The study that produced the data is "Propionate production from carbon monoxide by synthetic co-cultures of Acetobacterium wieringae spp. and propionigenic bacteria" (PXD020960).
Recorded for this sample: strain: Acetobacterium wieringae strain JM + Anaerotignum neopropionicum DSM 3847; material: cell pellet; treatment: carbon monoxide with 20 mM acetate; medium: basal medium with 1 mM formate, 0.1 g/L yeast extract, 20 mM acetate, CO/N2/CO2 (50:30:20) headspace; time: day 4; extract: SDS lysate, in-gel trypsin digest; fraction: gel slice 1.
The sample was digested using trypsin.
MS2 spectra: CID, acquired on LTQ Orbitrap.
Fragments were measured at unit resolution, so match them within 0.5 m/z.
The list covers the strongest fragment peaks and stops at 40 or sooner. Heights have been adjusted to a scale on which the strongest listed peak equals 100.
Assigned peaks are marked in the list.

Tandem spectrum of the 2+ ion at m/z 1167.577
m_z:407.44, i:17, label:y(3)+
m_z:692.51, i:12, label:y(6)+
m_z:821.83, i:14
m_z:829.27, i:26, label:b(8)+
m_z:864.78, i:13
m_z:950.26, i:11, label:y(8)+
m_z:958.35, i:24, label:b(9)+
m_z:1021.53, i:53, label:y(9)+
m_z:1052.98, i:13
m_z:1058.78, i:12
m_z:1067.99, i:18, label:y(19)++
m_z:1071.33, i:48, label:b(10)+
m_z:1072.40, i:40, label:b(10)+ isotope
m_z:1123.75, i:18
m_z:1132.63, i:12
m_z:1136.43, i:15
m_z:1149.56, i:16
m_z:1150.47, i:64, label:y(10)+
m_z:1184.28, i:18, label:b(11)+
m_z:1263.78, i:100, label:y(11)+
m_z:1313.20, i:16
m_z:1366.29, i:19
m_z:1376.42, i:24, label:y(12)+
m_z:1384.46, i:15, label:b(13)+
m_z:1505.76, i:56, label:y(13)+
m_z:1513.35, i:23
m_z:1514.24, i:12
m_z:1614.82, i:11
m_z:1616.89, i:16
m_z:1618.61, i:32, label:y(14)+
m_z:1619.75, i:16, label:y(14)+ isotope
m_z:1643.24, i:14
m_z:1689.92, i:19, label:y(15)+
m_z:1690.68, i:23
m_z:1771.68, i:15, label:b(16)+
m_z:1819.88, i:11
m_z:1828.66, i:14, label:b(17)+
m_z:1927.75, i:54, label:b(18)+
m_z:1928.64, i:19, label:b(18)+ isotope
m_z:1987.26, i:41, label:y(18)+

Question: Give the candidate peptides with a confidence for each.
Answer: AEM[+15.9949]PAEAIEIIEAEEEGVIFK - 0.99

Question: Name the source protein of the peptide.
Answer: Molybdopterin-dependent oxidoreductase (FXB42_01835, A0A5D0WW32, Acetobacterium wieringae), residues 358 to 378 (shared; other genes: 1).

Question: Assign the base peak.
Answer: m/z 1263.78 = y(11)+; the last 11 residues (IEAEEEGVIFK), charge 1+.